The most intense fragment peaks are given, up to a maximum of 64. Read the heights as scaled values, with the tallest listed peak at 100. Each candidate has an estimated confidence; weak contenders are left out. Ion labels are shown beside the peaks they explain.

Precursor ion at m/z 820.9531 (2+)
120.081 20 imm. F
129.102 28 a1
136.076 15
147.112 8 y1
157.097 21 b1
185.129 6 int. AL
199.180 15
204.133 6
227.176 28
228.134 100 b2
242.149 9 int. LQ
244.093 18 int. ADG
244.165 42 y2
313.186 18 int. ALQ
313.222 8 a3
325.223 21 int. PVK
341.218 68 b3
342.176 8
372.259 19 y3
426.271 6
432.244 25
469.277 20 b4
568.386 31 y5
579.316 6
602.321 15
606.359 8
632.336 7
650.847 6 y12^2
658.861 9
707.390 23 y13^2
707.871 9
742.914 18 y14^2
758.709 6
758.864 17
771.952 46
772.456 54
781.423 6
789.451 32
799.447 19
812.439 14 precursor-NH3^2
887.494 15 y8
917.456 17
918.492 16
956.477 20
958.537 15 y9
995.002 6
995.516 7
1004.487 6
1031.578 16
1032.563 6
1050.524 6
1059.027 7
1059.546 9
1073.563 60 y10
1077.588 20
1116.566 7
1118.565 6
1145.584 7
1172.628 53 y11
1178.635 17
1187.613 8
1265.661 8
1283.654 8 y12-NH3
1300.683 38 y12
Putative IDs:
* [Carbamyl]-LALQVDADGFPVKPK (almost certain)
Mods: carbamylation on the N-terminus
Calculated monoisotopic mass: 1639.8934 Da
Explained intensity: 57%
Neutral mass: 1639.892 Da
Order not shown by the fragments: D8-F10, P11-V12

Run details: The sample was taken from Homo sapiens. The sample: strain: U2OS; treatment: hydroxyurea; time: 2 h; extract: His10-SUMO-2 conjugate purification (denaturing). Fragmentation technique: HCD.